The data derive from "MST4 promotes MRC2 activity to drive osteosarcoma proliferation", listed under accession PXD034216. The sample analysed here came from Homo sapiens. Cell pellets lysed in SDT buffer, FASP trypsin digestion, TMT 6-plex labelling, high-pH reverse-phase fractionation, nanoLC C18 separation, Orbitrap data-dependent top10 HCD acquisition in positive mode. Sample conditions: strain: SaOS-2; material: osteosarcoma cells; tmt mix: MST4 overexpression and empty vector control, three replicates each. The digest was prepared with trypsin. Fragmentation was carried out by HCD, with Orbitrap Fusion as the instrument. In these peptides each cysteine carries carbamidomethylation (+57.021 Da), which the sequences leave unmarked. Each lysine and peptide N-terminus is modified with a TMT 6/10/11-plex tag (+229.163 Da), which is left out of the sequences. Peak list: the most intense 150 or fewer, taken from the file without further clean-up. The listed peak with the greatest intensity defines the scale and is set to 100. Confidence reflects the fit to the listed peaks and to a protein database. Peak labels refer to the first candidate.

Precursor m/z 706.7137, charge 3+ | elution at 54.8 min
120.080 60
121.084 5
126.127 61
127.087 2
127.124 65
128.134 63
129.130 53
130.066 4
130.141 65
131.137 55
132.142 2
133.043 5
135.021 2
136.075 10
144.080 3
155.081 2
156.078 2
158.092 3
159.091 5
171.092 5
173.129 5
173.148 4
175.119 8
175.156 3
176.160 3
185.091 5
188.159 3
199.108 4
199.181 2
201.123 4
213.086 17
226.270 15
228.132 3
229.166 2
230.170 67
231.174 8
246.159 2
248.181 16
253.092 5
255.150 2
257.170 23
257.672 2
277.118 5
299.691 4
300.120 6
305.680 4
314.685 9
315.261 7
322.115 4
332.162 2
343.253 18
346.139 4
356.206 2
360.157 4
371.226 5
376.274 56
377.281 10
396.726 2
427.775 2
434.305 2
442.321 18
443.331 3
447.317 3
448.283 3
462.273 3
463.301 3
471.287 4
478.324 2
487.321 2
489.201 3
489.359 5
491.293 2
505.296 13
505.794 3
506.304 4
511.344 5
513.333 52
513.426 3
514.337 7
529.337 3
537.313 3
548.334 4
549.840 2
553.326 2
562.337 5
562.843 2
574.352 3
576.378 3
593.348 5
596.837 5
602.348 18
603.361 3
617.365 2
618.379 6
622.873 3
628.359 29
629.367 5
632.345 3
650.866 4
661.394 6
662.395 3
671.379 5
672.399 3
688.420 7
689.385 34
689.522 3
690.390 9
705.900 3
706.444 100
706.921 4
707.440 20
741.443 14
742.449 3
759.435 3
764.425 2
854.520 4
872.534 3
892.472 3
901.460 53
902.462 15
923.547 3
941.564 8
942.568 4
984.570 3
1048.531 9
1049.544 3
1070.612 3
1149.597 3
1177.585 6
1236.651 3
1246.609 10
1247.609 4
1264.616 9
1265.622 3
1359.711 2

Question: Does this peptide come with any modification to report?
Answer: None to report.

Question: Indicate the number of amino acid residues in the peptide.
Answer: Residue count: 14.

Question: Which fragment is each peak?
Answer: 120.08 = F immonium; 121.08 = F immonium 13C; 126.13 = reporter; 127.12 = reporter; 128.13 = reporter; 129.13 = reporter; 130.14 = reporter; 131.14 = reporter; 132.14 = reporter 13C; 133.04 = C(cam) immonium; 173.13 = internal SL-CO; 185.09 = internal SP; 201.12 = internal SL; 213.09 = internal PD; 230.17 = whole tag; 231.17 = whole tag 13C; 253.09 = internal DH; 257.17 = y2++; 257.67 = y2++ 13C; 277.12 = internal FE; 300.12 = internal SPD; 305.68 = y3-H2O++; 314.69 = y3++; 315.26 = a1+; 343.25 = b1+; 360.16 = internal PDF; 371.23 = y4++; 376.27 = y1+; 377.28 = y1+ 13C; 427.78 = y5++; 442.32 = b2+; 462.27 = y6-H2O++; 471.29 = y6++; 489.20 = internal PDFE; 513.33 = y2+; 514.34 = y2+ 13C; 574.35 = a3+; 602.35 = b3+; 628.36 = y3+; 629.37 = y3+ 13C; 661.39 = a4+; 662.40 = a4+ 13C; 671.38 = b4-H2O+; 689.39 = b4+; 690.39 = b4+ 13C; 741.44 = y4+; 742.45 = y4+ 13C; 854.52 = y5+; 901.46 = b6+; 902.46 = b6+ 13C; 923.55 = y6-H2O+; 941.56 = y6+; 942.57 = y6+ 13C; 1048.53 = b7+; 1070.61 = y7+; 1177.59 = b8+; 1246.61 = b9-H2O+; 1247.61 = b9-H2O+ 13C; 1264.62 = b9+; 1265.62 = b9+ 13C

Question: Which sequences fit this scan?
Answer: {"LVCSPDFESLLDHK": 0.99}

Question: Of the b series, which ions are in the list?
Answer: b1, b2, b3, b4, b6, b7, b8 and b9.